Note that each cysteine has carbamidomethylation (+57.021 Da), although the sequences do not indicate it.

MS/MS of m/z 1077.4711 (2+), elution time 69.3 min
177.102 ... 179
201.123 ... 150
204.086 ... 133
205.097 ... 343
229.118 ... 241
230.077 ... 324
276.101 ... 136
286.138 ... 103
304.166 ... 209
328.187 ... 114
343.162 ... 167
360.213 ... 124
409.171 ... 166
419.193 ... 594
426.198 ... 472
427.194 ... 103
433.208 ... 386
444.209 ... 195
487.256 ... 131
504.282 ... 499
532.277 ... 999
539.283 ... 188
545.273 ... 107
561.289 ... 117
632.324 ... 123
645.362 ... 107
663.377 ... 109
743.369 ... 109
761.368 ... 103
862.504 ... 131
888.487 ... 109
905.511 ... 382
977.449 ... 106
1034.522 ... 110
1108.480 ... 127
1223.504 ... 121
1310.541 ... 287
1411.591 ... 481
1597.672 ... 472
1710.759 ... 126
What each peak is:
  561.289 y5
  632.324 y6 +A
  761.368 y7 +E
  977.449 y9 +TD
  1108.480 y10 +M
  1223.504 y11 +D
  1310.541 y12 +S
  1411.591 y13 +T
  1597.672 y14 +W
  1710.759 y15 +L
  230.077 b2 +DN
  343.162 b3 +L
  444.209 b4 +T
  743.369 b6 +LW
  426.198 b4-H2O
  539.283 b5-H2O
Top hit: DNLTLWTSDMTDEAGDEIK
Probability: 90%
Could also be: -
Molecular formula: C90H140N22O37S
Calculated mass: 2152.9470 Da
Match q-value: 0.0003
Measured neutral mass: 2152.928 Da
Residues whose order the peaks leave open: D1-N2, T11-D12, G15-K19

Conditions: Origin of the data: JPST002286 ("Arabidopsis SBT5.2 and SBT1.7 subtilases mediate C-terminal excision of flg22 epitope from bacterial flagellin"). Apoplastic fluid or o-chlorophenol-extracted culture medium proteins (or gel pieces) reduced with TCEP, alkylated, Lys-C/trypsin digested, C18 desalted; flagellin digests extracted without trypsin. Nano-LC C18, Q Exactive DDA, HCD top10. The sample: organism: Arabidopsis thaliana; strain: Columbia; material: leaf apoplastic fluid; genotype: wild type; extract: Lys-C/trypsin digest. Peptides were generated by digestion with trypsin. Run on Q Exactive, fragmented with HCD.